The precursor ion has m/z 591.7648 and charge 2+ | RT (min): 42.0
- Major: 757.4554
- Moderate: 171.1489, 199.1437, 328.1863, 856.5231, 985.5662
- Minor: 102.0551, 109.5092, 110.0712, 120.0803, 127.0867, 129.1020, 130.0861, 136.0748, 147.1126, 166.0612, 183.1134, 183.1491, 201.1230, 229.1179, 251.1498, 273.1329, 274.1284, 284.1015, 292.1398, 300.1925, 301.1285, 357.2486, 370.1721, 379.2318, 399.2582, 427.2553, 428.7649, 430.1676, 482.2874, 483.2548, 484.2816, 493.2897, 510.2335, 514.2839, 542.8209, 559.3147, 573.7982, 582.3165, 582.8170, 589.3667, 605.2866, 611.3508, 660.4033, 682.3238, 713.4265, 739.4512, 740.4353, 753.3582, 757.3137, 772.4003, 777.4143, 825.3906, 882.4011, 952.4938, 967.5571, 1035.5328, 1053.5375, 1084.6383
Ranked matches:
* YHEAMGAFEK 0.90
Calculated monoisotopic mass: 1181.5175 Da
Mass error: -2.1 ppm
Matched intensity: 16%
Bond coverage: 5 of 9
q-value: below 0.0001
Observed mass: 1181.515 Da
Order taken from the database: M5-E9
Explained peaks: 102.06 imm E; 110.07 imm H; 120.08 imm F; 129.10 y1-H2O; 130.09 y1-NH3; 136.07 imm Y; 147.11 y1; 273.13 a2; 301.13 b2; 430.17 b3; 510.23 y9++; 682.32 y6; 753.36 y7; 882.40 y8
Looks chimeric with: VVEVPASNLKK, 2+, precursor 592.36. Ions: 199.14 b2; 328.19 b3; 427.26 b4; 589.37 y5; 660.40 y6; 757.46 y7; 856.52 y8; 985.57 y9; 1084.64 y10

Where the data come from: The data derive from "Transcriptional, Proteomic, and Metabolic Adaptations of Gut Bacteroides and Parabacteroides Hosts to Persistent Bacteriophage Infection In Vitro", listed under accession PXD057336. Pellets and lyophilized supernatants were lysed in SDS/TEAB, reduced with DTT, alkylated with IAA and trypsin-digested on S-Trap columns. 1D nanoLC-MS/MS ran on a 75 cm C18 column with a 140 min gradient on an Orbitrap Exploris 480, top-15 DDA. Protein digestion was performed with trypsin. Instrument: Orbitrap Exploris 480, HCD.